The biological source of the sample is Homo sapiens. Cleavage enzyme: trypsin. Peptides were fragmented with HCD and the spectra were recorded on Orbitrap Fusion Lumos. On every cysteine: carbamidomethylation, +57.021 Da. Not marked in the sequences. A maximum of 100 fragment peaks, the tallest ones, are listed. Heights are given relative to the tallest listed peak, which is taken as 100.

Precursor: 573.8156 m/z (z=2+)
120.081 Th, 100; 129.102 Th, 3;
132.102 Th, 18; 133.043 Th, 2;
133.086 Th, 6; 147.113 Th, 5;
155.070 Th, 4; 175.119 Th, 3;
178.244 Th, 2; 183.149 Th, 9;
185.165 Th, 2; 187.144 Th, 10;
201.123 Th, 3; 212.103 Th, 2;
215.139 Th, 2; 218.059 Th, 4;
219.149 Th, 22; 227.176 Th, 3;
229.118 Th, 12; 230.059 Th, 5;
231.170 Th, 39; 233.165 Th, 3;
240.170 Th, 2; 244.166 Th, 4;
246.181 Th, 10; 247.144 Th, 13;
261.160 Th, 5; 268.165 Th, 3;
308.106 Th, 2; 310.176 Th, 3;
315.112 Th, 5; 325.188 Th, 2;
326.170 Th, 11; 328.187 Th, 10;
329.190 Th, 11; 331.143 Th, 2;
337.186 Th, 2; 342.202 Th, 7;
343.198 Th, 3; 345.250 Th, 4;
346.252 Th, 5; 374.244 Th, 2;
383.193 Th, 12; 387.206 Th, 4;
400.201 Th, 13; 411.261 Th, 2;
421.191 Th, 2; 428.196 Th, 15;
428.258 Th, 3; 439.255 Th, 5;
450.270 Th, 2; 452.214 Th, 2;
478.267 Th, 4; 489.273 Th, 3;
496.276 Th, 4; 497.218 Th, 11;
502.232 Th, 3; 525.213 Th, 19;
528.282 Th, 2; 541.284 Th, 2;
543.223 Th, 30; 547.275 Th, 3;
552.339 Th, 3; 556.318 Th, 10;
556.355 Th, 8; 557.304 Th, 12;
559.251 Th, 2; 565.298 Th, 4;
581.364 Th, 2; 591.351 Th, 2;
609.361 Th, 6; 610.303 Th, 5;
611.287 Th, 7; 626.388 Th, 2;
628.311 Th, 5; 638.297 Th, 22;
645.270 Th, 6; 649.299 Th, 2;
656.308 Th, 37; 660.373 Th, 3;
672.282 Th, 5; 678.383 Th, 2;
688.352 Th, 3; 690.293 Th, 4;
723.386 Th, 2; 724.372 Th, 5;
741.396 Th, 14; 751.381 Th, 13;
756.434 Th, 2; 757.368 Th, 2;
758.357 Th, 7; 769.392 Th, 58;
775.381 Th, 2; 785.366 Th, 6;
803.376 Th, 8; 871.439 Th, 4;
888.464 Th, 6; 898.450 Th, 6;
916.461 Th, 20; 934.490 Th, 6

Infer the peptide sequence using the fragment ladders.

From precursor m/z 573.8156 and charge 2+, the neutral mass comes to 1145.617 Da.

The b-ion series, read from the N-terminus, with a start of 1.007 (one proton):
b2 218.059: +217.052 = a gap that fits C(+57.02) + G (order open)
b3 315.112: +97.053 = P
b4 428.196: +113.084 = L/I
b5 543.223: +115.027 = D
b6 656.308: +113.085 = L/I
b7 769.392: +113.084 = L/I
b8 916.461: +147.069 = F
The last b ion falls 212.15 short of MH+ minus water, which corresponds to a gap that fits L/I + V (order open)

Sequence with mass gaps: <gap 217.052>PLDLLF<gap 212.15>. Any L could be I.

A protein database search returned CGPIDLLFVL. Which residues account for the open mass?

217.052: C(cam)G, 217.052 by calculation
212.15: VL, 212.152 by calculation
Calculated mass 1145.615 Da; observed 1145.617 Da.

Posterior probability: 99%
Peak labels:
132.102: y1
231.170: y2
218.059: b2
315.112: b3
428.196: b4
543.223: b5
656.308: b6
769.392: b7
916.461: b8
525.213: b5-H2O
638.297: b6-H2O
751.381: b7-H2O
898.450: b8-H2O
133.043: a1
400.201: a4
628.311: a6
741.396: a7
888.464: a8
565.298: prec-NH3^2
201.123: int. ID-CO
219.149: int. FV-CO
227.176: int. LL
229.118: int. ID
233.165: int. LF-CO
247.144: int. FV
261.160: int. LF
268.165: int. GPI
326.170: int. PID
342.202: int. IDL
374.244: int. LLF
383.193: int. GPID
439.255: int. PIDL
489.273: int. DLLF
552.339: int. PIDLL
120.081: immonium F